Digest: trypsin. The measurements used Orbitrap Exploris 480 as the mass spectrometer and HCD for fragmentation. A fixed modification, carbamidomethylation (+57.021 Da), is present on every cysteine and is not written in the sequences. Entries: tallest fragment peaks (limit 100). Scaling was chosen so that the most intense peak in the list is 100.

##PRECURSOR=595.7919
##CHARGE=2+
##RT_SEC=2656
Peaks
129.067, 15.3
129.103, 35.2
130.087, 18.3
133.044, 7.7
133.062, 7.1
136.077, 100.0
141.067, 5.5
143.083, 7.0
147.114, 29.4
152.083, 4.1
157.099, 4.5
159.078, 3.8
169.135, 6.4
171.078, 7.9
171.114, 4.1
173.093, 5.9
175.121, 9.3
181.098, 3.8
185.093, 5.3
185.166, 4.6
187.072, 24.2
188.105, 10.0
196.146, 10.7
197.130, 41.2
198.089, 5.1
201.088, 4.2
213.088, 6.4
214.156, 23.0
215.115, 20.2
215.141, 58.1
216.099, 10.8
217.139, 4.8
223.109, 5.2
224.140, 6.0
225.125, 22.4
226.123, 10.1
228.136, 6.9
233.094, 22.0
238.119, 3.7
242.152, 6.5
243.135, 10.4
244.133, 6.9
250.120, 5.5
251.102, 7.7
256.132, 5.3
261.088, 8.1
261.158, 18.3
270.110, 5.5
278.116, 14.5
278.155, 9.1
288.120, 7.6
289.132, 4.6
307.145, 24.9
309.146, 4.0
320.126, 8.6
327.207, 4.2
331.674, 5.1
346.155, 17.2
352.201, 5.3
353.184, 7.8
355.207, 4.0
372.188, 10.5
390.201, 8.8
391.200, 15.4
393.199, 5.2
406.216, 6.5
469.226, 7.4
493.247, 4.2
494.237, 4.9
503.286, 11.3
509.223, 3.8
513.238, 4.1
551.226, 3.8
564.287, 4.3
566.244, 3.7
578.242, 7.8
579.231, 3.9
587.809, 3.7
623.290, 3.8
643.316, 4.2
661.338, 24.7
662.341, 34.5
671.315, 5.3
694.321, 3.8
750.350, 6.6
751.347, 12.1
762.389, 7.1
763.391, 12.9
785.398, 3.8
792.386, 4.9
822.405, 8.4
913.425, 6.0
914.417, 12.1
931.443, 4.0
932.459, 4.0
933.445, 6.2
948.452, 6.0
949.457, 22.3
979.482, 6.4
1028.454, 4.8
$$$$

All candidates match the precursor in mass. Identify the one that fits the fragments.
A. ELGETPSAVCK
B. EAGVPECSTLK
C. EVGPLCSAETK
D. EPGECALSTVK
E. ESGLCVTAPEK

ELGETPSAVCK, choice A. Ion matches (b and y): 8 for A, 2 for B, 1 for C, 1 for D and 1 for E.

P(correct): 0.99
Fragment matches:
mz,ion
215.141,a2
129.103,y1-H2O
147.114,y1
307.145,y2
661.338,y6
225.125,b2-H2O
130.087,y1-NH3
243.135,b2
133.044,imm. C(cam)
762.389,y7
406.216,y3
948.452,y9
564.287,y5